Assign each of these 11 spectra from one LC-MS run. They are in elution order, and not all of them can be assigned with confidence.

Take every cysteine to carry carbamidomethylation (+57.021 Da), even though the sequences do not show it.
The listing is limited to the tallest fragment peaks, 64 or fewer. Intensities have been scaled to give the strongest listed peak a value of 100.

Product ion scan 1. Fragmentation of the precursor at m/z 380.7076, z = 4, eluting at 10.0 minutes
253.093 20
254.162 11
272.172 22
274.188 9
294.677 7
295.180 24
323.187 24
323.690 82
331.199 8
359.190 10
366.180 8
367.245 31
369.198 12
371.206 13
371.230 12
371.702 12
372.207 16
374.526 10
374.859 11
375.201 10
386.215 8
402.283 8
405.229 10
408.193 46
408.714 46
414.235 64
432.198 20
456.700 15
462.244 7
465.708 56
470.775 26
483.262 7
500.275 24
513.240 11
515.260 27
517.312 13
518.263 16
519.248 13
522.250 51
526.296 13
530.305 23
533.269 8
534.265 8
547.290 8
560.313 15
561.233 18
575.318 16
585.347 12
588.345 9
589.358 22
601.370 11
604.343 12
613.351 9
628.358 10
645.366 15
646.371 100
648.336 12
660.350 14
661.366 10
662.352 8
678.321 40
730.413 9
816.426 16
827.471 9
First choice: RPLVGNNVSHANNK, probability 40%
Fragment ions: 254.16 = b2, 367.25 = b3, 375.20 = y3, 519.25 = y10-17^2
Probable second peptide in the scan: IVNPDSDKVR (3+, m/z 381.54): 274.19 = y2, 402.28 = y3, 517.31 = y4, 604.34 = y5, 816.43 = y7

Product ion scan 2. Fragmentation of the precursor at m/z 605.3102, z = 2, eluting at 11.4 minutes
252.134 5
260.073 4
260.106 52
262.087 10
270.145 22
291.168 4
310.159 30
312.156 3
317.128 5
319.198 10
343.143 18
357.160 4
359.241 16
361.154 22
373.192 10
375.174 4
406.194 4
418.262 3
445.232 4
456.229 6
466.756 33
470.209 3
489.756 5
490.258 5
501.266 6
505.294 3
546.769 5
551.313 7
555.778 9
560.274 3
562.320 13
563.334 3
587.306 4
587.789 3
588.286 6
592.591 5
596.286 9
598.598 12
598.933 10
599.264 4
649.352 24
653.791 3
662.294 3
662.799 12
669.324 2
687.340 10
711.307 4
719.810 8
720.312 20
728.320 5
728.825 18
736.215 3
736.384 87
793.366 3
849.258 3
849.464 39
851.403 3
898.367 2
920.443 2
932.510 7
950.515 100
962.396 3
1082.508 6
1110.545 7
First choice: VCTISSGSVTAK, probability 99%
Fragment ions: 260.11 = b2, 262.09 = int CT, 319.20 = y3, 343.14 = b3-18, 361.15 = b3, 418.26 = y4, 456.23 = b4-18, 466.76 = y10-18^2, 505.29 = y5, 546.77 = y11-18^2, 555.78 = y11^2, 562.32 = y6, 649.35 = y7, 736.38 = y8, 849.46 = y9, 932.51 = y10-18, 950.52 = y10, 1110.55 = y11

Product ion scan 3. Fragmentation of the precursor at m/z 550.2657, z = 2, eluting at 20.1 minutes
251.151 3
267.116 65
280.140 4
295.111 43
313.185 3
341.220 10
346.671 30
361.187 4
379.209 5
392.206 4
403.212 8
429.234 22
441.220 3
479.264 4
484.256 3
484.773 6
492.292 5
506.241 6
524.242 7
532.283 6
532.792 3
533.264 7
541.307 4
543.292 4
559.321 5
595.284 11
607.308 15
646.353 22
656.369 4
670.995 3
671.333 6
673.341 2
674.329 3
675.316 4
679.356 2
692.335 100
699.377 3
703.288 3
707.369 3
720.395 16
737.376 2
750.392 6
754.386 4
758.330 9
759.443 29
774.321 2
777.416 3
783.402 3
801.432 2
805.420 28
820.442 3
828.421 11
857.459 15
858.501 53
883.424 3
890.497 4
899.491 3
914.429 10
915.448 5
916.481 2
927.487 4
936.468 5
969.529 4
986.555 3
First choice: YMLPAYADR, probability 99%
Fragment ions: 267.12 = a2, 295.11 = b2, 346.67 = y6^2, 361.19 = y3, 403.21 = y7^2, 506.24 = y4-18, 524.24 = y4, 595.28 = y5, 674.33 = y6-18, 675.32 = y6-17, 692.34 = y6, 805.42 = y7, 936.47 = y8

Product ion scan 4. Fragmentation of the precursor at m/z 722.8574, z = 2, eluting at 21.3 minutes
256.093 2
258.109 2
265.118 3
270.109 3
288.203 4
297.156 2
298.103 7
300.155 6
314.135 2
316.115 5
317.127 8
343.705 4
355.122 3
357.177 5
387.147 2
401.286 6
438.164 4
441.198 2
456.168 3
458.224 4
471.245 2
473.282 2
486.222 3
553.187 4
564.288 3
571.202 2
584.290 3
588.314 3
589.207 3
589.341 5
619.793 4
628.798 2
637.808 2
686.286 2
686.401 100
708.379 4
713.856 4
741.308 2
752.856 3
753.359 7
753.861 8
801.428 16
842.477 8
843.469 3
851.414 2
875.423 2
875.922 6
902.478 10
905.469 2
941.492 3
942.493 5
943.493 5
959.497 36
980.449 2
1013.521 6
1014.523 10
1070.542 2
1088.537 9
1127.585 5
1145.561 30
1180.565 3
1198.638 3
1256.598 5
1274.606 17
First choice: AVEGEGTDPGMLLR, probability 99%
Fragment ions: 270.11 = int DPG, 288.20 = y2, 298.10 = int EGE-18, 300.16 = b3, 314.14 = int TDP, 316.12 = int EGE, 357.18 = b4, 401.29 = y3, 458.22 = a5, 471.25 = y9-18^2, 486.22 = b5, 628.80 = y12-18^2, 637.81 = y12^2, 686.40 = y6, 713.86 = precursor-18^2, 741.31 = b8-18, 801.43 = y7, 902.48 = y8, 941.49 = y9-18, 959.50 = y9, 1088.54 = y10, 1145.56 = y11, 1256.60 = y12-18, 1274.61 = y12

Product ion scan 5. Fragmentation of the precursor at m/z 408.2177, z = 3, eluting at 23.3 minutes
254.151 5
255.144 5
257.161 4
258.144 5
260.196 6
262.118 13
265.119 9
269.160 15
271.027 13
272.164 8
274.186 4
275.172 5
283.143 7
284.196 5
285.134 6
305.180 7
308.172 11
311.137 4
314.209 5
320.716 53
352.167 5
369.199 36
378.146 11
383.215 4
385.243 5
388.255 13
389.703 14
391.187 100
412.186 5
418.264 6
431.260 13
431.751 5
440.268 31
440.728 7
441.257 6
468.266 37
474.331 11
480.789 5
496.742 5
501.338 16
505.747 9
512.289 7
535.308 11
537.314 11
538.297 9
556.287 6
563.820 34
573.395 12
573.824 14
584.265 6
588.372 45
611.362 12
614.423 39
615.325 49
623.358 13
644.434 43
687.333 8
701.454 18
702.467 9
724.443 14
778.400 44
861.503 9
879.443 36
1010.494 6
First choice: VIMTYFVHGR, probability 99%
Fragment ions: 308.17 = y5^2, 352.17 = y3-17, 369.20 = y3, 389.70 = y6^2, 412.19 = int TYF, 468.27 = y4, 496.74 = y8-18^2, 505.75 = y8^2, 778.40 = y6, 879.44 = y7, 1010.49 = y8

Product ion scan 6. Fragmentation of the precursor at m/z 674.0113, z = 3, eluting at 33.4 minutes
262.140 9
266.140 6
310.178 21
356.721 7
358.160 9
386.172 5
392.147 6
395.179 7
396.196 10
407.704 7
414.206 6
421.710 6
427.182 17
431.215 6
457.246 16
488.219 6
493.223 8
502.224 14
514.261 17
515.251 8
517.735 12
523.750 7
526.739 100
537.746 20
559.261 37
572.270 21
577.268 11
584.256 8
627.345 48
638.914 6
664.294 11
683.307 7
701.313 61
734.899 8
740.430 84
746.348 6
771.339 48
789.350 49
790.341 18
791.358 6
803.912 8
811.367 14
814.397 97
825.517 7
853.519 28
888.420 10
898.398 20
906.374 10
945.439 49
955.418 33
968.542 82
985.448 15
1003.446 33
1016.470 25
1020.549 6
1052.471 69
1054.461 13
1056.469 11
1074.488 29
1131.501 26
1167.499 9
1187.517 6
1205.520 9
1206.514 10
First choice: ERIDLLLDPGSFCELDK, probability 90%
Fragment ions: 262.14 = y2, 358.16 = int ELD, 514.26 = b4, 517.74 = y9-18^2, 526.74 = y9^2, 584.26 = y10^2, 627.35 = b5, 664.29 = y5, 740.43 = b6, 811.37 = y6, 814.40 = b14-18^2, 825.52 = a7, 853.52 = b7, 898.40 = y7, 955.42 = y8, 968.54 = b8, 1052.47 = y9, 1167.50 = y10
Probable second peptide in the scan: EQRYPDVDAMLEDFYK (3+, m/z 673.64): 310.18 = y2, 414.21 = b3, 457.25 = y3, 572.27 = y4, 701.31 = y5, 789.35 = b6, 888.42 = b7, 945.44 = y7, 1003.45 = b8, 1016.47 = y8, 1074.49 = b9, 1131.50 = y9, 1205.52 = b10

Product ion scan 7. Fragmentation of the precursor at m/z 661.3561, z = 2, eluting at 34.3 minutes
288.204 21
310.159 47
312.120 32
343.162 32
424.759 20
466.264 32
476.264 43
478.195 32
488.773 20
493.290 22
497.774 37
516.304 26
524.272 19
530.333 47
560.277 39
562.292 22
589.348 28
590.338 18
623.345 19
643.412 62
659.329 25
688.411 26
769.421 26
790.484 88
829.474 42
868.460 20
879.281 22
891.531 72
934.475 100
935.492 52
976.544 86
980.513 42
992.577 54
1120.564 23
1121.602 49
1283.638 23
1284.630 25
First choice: EAETTFLELLR, probability 99%
Fragment ions: 288.20 = y2, 312.12 = b3-18, 530.33 = y4, 643.41 = y5, 790.48 = y6, 891.53 = y7, 992.58 = y8

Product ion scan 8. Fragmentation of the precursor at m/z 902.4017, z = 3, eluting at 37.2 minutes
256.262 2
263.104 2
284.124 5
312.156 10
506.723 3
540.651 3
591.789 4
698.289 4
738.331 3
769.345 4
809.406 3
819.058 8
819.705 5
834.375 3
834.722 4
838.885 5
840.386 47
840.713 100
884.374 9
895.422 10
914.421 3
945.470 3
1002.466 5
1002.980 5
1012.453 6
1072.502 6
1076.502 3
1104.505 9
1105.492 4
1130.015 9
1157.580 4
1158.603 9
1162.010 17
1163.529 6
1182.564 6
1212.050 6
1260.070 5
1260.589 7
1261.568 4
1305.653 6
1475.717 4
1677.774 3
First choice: GEPVDGM[+15.9949]DVLAMYEAVKDAAEYCR, probability 90%
Fragment ions: 284.12 = b3, 312.16 = int PVD, 506.72 = y8^2, 591.79 = y10^2, 698.29 = y5, 769.35 = y6, 838.89 = y14^2, 840.39 = y22^3, 840.71 = y22^3 13C, 895.42 = y15^2, 1002.47 = y17^2, 1012.45 = y8, 1104.51 = b21^2, 1130.02 = y20-64^2, 1162.01 = y20^2, 1182.56 = y10, 1260.07 = y22^2

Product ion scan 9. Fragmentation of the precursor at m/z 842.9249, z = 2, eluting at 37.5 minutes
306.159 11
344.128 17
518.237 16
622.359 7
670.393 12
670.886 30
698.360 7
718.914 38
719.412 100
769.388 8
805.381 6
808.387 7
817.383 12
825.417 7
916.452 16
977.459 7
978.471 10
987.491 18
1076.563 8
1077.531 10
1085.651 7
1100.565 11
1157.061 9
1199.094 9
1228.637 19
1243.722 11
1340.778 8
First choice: DPMIQLAVALDPDMR, probability 99%
Fragment ions: 306.16 = y2, 344.13 = b3, 518.24 = y4, 698.36 = b6, 769.39 = b7, 817.38 = y7, 916.45 = y8, 987.49 = y9, 1100.57 = y10, 1228.64 = y11

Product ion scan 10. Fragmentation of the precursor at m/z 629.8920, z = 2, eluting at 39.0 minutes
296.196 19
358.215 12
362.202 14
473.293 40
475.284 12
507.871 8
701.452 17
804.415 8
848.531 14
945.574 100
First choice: VTIPFLLLAGSK, probability 90%
Fragment ions: 296.20 = b3-18, 362.20 = y4, 473.29 = y9^2, 475.28 = y5, 701.45 = y7, 848.53 = y8, 945.57 = y9

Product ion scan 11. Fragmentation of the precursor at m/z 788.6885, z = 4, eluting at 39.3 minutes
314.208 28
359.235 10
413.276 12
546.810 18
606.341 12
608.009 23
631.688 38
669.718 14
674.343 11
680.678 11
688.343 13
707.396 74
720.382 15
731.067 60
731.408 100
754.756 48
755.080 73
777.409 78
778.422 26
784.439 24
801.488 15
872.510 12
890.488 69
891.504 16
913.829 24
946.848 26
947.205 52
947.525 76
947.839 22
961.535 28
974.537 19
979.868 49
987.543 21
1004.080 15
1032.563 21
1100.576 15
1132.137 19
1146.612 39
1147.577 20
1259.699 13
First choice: TLVVAGERQPAAVHALAHAINAALGNTGTTVK, probability 90%
Fragment ions: 314.21 = b3, 413.28 = b4, 606.34 = y6, 608.01 = b18^3, 631.69 = b19^3, 707.40 = b21^3, 720.38 = y7, 731.07 = b22^3, 754.76 = b23^3, 777.41 = y8, 784.44 = precursor-17^4, 890.49 = y9, 913.83 = y28^3, 946.85 = y29^3, 961.54 = y10, 979.87 = y30^3, 1032.56 = y11, 1146.61 = y12, 1259.70 = y13

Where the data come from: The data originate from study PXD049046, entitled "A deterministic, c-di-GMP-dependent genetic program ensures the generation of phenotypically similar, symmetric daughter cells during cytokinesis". organism=Myxococcus xanthus. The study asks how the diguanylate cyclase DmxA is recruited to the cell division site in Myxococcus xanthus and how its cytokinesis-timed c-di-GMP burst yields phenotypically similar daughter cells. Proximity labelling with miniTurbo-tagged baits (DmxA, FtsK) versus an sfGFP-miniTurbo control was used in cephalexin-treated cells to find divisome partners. Recorded for this sample: material: cells; treatment: biotin 100 µM and cephalexin 35 µg/ml; time: 4 h; medium: 1% CTT liquid medium; extract: streptavidin enrichment of biotinylated proteins, on-bead tryptic digest. Digested with trypsin. Peptides were fragmented with HCD and the spectra were recorded on Orbitrap Exploris 480.